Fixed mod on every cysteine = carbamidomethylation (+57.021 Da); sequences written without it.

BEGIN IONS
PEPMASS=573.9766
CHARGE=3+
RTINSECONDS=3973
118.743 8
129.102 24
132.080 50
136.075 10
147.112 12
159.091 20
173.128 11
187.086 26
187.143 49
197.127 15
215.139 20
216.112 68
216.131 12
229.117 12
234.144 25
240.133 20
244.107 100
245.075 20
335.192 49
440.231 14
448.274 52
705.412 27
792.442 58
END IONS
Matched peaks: 147.112 (y1); 234.144 (y2); 335.192 (y3); 448.274 (y4); 705.412 (y7); 792.442 (y8); 244.107 (b2); 129.102 (y1-H2O); 216.131 (y2-H2O); 440.231 (b4-H2O); 216.112 (a2); 187.143 (IT-CO internal); 197.127 (IT-H2O internal); 215.139 (IT internal); 229.117 (ID internal); 245.075 (DE internal); 159.091 (immonium W)
Proposed peptide: GWITIDEISGSIITSK
Match probability: 0.90
Not ruled out: n/a
Mods: none; Elemental formula: C77H126N18O26; Mass error: -0.6 ppm; Intensity explained: 82%; Bond coverage: 7 of 15; Protein match: Desmocollin-3 (DSC3, Q14574); Position in protein: 516-531; Protein's organism: Homo sapiens; Precursor neutral mass: 1718.908 Da

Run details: The sample was sourced from Homo sapiens. Experimental condition: material: skin, inner arm (sun-protected). The digestion used trypsin. Mass spectrometer used: LTQ Orbitrap Velos.